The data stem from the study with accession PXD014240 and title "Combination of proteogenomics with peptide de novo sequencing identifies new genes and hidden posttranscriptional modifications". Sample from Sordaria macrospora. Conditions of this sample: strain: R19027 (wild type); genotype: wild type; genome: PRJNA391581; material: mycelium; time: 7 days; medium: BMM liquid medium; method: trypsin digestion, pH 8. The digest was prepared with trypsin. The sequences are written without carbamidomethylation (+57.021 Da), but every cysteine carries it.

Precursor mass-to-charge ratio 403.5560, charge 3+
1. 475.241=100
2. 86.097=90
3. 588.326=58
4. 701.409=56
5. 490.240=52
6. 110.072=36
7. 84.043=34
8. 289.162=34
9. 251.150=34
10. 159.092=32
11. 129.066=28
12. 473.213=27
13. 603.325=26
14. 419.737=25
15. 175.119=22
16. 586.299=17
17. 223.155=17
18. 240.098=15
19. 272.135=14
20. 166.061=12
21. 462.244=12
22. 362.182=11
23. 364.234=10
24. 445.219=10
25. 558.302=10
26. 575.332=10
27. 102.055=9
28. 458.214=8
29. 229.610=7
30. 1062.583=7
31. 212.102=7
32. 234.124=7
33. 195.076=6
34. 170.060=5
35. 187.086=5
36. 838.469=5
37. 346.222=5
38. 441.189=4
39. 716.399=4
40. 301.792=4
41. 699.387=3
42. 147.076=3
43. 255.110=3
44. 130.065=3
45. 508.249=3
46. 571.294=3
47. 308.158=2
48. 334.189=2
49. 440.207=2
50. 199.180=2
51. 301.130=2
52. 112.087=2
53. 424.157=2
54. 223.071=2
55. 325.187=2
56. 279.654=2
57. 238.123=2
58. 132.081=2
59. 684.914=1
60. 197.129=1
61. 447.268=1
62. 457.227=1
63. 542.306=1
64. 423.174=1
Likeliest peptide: EQIHLLWNR
Chance of being right: 99%
Molecular formula: C55H85N17O14
Theoretical neutral mass: 1207.6462 Da
Error: -0.0 ppm
Bond coverage: 6 of 8
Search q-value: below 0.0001
Protein: Peroxisomal targeting signal receptor (SMACR_00490, A0A8S8ZX72)
Organism: Sordaria macrospora
Measured neutral mass: 1207.646 Da
Residues the ladder does not order: E1-I3
Assignments:
mz,ion
475.241,y3
86.097,imm(L/I)
588.326,y4
701.409,y5
490.240,b4-H2O
110.072,imm(H)
84.043,imm(E-H2O)
289.162,y2
251.150,int. IH
159.092,imm(W)
603.325,b5-H2O
419.737,y6^2+
175.119,y1
223.155,int. IH-CO
240.098,b2-H2O
272.135,y2-NH3
364.234,int. IHL
102.055,a1
458.214,y3-NH3
229.610,y3-NH3^2+
1062.583,y8-NH3
838.469,y6
508.249,b4
571.294,y4-NH3
301.130,int. WN
112.087,imm(R-NH3)
238.123,y3^2+
457.227,y3-H2O